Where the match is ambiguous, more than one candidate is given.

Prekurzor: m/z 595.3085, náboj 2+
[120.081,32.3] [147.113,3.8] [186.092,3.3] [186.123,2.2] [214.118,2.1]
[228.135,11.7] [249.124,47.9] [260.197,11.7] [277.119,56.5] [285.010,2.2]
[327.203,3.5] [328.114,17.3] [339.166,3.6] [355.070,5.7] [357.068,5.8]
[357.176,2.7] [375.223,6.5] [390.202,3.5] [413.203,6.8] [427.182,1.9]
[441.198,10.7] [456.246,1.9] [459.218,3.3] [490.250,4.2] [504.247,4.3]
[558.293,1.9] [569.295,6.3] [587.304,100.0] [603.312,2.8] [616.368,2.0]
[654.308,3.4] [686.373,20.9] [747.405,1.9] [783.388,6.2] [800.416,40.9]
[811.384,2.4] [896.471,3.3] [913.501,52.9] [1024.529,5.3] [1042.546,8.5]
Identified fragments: y5 (587.30), b2 (277.12), y8 (913.50), a2 (249.12), y7 (800.42), Imm-F (120.08), y6 (686.37), internal-PDD (328.11), y2 (260.20), internal-IN (228.14), internal-PDDL (441.20), y9 (1042.55), y3 (375.22), y5-H2O (569.30), y7-NH3 (783.39), y9-H2O (1024.53), b4 (504.25), y4 (490.25), y1 (147.11), internal-EIN-H2O (339.17), b3 (390.20), internal-INV (327.20), y8-NH3 (896.47), b5 (603.31), internal-EIN (357.18), internal-NV-CO (186.12), internal-NV (214.12), internal-VPDD (427.18), internal-EINV (456.25)
Call: FEINVPDDLK 0.99
Modified residues: none; Formula: C54H84N12O18; Calculated mass: 1188.6027 Da; Precursor mass error: -0.2 ppm; Matched intensity: 92%; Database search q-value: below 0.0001; Protein match: Fragile X mental retardation syndrome-related protein 1 (LOC113496729, A0A7E5VU29); Protein's organism: Trichoplusia ni; Precursor neutral mass: 1188.602 Da

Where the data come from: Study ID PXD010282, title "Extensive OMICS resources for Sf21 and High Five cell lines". Species in the dataset: Spodoptera frugiperda and Trichoplusia ni. Recorded for this sample: strain: High Five; material: cells; extract: tryptic peptides, high pH reversed-phase prefractionated; method: MaxQuant Andromeda peak list, HCD FTMS. Enzymatic digestion was performed using trypsin. Note that fragments of known charge are reported as if singly charged.